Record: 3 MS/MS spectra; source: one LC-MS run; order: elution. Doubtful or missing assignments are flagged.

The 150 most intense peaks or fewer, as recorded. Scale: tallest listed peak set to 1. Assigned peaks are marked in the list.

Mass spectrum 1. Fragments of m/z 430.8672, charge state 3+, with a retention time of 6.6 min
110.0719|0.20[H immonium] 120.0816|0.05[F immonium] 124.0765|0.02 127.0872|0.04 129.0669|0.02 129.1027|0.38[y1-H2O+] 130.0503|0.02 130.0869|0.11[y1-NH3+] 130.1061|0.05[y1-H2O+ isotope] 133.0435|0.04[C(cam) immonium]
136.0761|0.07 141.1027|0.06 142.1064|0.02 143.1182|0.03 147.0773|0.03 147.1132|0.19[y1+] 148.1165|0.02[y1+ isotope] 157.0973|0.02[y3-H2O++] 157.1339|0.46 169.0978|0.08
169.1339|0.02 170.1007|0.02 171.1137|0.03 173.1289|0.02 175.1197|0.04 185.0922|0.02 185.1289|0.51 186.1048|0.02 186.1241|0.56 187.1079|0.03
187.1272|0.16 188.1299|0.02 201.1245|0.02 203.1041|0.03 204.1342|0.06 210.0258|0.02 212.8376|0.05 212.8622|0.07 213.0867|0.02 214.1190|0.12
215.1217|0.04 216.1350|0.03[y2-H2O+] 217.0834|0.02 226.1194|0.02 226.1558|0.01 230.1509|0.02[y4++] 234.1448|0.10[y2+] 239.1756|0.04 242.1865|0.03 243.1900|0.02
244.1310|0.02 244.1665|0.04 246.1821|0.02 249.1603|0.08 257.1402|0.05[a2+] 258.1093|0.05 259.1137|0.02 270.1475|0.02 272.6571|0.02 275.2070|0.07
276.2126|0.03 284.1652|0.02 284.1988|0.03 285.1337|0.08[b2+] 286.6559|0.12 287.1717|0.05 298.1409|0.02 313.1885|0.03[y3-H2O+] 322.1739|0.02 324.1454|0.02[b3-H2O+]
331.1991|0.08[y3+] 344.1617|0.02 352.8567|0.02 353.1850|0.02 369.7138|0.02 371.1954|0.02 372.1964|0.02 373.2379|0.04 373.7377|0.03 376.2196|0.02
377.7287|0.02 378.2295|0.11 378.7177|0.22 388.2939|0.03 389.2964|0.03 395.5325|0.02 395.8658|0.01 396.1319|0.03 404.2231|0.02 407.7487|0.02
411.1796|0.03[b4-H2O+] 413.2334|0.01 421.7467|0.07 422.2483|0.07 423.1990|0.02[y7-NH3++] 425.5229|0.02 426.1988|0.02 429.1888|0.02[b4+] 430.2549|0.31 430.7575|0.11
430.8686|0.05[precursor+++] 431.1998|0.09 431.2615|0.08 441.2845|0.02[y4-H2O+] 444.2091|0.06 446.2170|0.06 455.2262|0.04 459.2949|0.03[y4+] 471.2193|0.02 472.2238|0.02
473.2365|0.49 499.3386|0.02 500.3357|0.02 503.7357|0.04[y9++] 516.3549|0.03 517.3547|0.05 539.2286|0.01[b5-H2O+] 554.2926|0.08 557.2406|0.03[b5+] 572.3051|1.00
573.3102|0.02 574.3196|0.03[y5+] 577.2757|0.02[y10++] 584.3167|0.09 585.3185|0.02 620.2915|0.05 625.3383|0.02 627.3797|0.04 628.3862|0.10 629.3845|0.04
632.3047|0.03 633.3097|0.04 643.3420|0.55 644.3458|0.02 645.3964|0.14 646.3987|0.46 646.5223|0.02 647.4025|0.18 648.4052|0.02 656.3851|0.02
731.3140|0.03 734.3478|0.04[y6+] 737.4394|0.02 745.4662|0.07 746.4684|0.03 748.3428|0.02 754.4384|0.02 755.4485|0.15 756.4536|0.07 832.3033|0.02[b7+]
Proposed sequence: HFGSQC[Carbamidomethyl]DKPSK, 0.90
Elemental formula: C54H83N17O18S
Mass error: -1.9 ppm
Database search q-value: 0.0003

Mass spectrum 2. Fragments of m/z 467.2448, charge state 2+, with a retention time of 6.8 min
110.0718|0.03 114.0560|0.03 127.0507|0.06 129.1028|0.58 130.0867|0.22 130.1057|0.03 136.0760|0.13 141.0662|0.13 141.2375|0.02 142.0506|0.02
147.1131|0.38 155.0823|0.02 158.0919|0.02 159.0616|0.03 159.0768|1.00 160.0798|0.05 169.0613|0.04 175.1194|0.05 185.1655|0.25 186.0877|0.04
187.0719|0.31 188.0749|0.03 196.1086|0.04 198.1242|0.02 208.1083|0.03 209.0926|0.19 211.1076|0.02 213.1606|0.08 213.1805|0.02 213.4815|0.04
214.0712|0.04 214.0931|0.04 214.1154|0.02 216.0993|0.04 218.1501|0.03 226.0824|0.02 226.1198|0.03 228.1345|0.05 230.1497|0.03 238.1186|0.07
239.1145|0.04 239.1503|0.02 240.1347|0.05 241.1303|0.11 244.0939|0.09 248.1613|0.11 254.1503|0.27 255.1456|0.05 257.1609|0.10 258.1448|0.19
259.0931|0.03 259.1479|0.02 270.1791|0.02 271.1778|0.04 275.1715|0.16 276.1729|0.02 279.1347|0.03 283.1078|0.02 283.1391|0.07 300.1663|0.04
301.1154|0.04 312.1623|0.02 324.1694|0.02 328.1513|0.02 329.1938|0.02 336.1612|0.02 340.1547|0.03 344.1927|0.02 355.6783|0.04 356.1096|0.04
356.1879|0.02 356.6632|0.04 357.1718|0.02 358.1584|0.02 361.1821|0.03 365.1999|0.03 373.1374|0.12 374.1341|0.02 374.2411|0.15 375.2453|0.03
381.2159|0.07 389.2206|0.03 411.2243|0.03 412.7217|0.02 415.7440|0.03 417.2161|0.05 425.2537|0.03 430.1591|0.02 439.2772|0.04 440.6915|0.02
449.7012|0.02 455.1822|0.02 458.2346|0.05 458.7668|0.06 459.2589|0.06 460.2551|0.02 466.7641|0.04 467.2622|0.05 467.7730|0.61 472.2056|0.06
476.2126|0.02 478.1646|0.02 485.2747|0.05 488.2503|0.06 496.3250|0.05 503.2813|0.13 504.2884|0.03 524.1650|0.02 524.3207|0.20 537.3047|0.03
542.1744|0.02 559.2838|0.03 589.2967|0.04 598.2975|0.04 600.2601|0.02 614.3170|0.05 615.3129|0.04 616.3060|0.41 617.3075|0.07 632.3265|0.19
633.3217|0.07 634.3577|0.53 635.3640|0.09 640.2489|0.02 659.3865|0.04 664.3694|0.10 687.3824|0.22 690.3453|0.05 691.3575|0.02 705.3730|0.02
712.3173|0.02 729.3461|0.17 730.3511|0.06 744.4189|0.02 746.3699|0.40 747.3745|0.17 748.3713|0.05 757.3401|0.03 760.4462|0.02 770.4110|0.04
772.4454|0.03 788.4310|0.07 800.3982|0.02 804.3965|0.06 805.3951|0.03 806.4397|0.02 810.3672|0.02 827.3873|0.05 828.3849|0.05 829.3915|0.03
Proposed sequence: no reliable match

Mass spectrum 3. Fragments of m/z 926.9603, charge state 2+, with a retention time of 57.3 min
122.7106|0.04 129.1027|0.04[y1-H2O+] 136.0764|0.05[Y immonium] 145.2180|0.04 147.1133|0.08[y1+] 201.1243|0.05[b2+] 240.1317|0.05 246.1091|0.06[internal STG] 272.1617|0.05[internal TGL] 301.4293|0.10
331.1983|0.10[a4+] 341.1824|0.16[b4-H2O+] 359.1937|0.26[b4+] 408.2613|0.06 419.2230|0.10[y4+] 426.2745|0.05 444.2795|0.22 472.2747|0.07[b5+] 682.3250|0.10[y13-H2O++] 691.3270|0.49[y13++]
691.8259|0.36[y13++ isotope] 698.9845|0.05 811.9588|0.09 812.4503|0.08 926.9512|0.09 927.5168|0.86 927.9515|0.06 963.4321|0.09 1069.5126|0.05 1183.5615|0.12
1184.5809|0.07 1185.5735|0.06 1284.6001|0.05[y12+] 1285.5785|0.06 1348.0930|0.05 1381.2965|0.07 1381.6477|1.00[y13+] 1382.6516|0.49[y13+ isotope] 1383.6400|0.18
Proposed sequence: LSTGLPGGTYC[Carbamidomethyl]DVISGQK, 0.90
Elemental formula: C79H129N21O28S
Mass error: +1.3 ppm
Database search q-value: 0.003

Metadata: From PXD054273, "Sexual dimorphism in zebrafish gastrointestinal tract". The sample was prepared from Danio rerio. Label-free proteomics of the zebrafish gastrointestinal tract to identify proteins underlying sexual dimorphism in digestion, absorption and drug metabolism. Enzyme used for proteolysis: trypsin. Recorded with HCD fragmentation (instrument: Q Exactive HF).